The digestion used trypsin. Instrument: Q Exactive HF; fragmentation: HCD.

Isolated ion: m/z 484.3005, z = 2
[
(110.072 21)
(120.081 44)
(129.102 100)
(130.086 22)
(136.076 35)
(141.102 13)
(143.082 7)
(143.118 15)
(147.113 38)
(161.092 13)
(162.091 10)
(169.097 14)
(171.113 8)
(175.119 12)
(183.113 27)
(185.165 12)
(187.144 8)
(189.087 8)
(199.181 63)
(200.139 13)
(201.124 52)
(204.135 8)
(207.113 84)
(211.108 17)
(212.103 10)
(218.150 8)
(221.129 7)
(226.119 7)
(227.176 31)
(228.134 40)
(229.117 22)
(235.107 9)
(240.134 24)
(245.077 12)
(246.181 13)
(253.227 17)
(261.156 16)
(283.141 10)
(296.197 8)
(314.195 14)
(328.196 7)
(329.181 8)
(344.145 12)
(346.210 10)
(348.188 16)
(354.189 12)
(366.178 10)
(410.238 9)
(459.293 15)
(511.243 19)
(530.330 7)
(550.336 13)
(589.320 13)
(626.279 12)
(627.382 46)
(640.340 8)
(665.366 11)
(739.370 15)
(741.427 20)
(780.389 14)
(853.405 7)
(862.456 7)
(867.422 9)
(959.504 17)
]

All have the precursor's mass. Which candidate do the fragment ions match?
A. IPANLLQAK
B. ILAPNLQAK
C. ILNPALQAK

C, sequence ILNPALQAK.

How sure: high
Annotation: {"129.102": "y1-H2O", "130.086": "y1-NH3", "147.113": "y1", "199.181": "a2", "200.139": "y2-H2O", "201.124": "y2-NH3", "218.150": "y2", "227.176": "b2", "283.141": "int NPA", "314.195": "y6²⁺", "328.196": "y3-H2O", "329.181": "y3-NH3", "346.210": "y3", "410.238": "int PALQ", "459.293": "y4", "530.330": "y5", "627.382": "y6", "741.427": "y7"}